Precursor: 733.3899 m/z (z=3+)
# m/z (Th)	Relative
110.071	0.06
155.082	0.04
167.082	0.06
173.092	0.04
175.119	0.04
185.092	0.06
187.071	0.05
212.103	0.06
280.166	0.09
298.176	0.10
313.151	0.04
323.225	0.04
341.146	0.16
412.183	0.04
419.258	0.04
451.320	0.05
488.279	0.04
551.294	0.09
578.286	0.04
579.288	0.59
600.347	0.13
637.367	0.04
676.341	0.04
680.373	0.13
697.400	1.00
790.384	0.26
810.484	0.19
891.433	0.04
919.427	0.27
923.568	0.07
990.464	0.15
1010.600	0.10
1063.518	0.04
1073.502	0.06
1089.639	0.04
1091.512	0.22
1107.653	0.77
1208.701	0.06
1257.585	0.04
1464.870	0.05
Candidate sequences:
1. (+304.21)-GGC(+57.02)PGGEATPSLLPPLGGTR | 99%
Modified residues: a TMTpro tag on the N-terminus and carbamidomethylation on C3
Molecular formula: C88[13C]7H157N25[15N]2O30S
Theoretical neutral mass: 2197.1486 Da
Precursor mass error: -0.3 ppm
Intensity explained: 93%
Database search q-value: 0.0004
Protein match: Transcription factor BTF3 (Btf3, A6I541)
Neutral mass: 2197.148 Da
Annotated peaks: int. PG = 155.082 | int. PS-H2O = 167.082 | int. AT = 173.092 | y1+ = 175.119 | int. PS = 185.092 | int. GE = 187.071 | int. PGG = 212.103 | int. PSL-H2O = 280.166 | int. PSL = 298.176 | int. PGGE = 341.146 | int. PGGEA = 412.183 | b2+ = 419.258 | a3+ = 551.294 | b3+ = 579.288 | y6+ = 600.347 | b4+ = 676.341 | y7-NH3+ = 680.373 | y7+ = 697.400 | b6+ = 790.384 | y8+ = 810.484 | a7+ = 891.433 | b7+ = 919.427 | y9+ = 923.568 | b8+ = 990.464 | y10+ = 1010.600 | a9+ = 1063.518 | b9-H2O+ = 1073.502 | y11-H2O+ = 1089.639 | b9+ = 1091.512 | y11+ = 1107.653 | y12+ = 1208.701 | b11-H2O+ = 1257.585

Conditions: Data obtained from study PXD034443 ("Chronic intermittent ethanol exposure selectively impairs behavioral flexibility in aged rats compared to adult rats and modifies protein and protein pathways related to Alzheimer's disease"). The sample derives from Rattus norvegicus. Experimental condition: material: hippocampus; time: young adult (8 weeks old at start); tmt mix: ethanol gavage and water gavage rats; fraction: 4. Digestion was done with trypsin. Recorded on Q Exactive HF.